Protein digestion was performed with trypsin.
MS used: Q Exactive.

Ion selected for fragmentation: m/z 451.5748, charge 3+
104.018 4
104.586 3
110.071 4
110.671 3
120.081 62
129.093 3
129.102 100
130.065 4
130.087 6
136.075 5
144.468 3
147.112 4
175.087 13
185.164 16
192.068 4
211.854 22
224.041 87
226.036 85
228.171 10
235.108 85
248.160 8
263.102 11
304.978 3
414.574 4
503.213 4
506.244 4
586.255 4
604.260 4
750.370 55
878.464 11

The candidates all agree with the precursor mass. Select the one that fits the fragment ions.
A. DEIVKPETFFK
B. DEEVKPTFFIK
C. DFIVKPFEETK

The peptide is DFIVKPFEETK (C).

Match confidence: very strong
Fragment annotation: y1 147.11, y2 248.16, y4 506.24, y6 750.37, y7 878.46, b2 263.10, y1-18 129.10, y1-17 130.09, a2 235.11, int PFEE 503.21, int PFEET 604.26, Imm-F 120.08